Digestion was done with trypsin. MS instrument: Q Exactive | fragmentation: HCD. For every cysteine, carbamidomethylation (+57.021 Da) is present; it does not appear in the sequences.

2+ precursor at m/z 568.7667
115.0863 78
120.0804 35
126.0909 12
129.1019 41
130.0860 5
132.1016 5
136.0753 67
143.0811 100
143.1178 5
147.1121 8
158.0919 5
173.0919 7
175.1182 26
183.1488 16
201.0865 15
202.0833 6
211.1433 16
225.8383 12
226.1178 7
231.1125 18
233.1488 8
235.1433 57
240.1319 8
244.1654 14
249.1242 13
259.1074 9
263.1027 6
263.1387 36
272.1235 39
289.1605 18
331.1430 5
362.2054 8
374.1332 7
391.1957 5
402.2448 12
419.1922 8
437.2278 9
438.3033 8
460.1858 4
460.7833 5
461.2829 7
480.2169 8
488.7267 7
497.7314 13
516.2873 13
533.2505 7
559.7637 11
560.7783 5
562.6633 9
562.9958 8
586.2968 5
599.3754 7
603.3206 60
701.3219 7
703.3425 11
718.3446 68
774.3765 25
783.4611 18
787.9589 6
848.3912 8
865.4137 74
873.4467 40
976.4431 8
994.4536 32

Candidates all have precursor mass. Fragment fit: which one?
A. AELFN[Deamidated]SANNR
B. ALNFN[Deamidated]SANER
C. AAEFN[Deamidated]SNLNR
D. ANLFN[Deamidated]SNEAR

Choice C (AAEFN[Deamidated]SNLNR). b and y ions that find a matching peak: 5 for A, 2 for B, 13 for C and 2 for D.

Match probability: 99%
Assigned peaks: 115.0863 is a2, 120.0804 is immonium F, 143.0811 is b2, 158.0919 is y1-NH3, 173.0919 is AE-CO internal, 175.1182 is y1, 201.0865 is AE internal, 202.0833 is SN internal, 263.1027 is FN[Deamidated] internal, 272.1235 is b3, 289.1605 is y2, 391.1957 is a4, 402.2448 is y3, 419.1922 is b4, 488.7267 is y8-H2O^2+, 497.7314 is y8^2+, 516.2873 is y4, 533.2505 is y9^2+, 559.7637 is prec-H2O^2+, 586.2968 is y5-NH3, 603.3206 is y5, 701.3219 is y6-NH3, 718.3446 is y6, 865.4137 is y7, 976.4431 is y8-H2O, 994.4536 is y8